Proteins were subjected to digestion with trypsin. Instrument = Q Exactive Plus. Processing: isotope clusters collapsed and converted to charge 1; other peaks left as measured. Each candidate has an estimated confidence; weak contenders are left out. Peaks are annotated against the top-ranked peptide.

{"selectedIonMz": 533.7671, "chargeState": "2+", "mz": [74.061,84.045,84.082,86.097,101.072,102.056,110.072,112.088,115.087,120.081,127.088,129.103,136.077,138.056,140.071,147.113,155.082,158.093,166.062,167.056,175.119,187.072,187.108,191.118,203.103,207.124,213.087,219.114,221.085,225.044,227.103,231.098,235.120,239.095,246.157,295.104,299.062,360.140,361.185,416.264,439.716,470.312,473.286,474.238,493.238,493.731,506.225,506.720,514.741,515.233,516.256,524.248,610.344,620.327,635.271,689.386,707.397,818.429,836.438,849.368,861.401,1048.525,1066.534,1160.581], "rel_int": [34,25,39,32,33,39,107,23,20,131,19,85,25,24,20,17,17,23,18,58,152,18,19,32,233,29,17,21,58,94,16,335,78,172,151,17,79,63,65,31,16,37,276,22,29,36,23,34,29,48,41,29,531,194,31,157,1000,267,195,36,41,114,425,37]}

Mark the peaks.
74.061 is a1, 84.045 is E-H2O immonium, 86.097 is L/I immonium, 102.056 is E immonium, 110.072 is H immonium, 112.088 is R-NH3 immonium, 158.093 is y1-NH3, 175.119 is y1, 203.103 is a2, 207.124 is PH-CO internal, 213.087 is b2-H2O, 227.103 is EP internal, 231.098 is b2, 235.120 is PH internal, 246.157 is y2, 360.140 is b3, 416.264 is y4, 473.286 is y5, 474.238 is y9-H2O 2+, 610.344 is y6, 707.397 is y7, 818.429 is y8-H2O, 836.438 is y8, 1066.534 is precursor

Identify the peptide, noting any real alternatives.
TEEPHGGIAR 0.99

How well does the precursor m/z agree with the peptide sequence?
Error -0.6 ppm vs. calculated m/z 533.7674.

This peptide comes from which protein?
FAD-dependent 2-octaprenylphenol hydroxylase (ubiI, A0A7H8UE59), residues 194 to 203.

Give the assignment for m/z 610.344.
The peak at m/z 610.344 is y6: the last 6 residues (HGGIAR), charge 1+.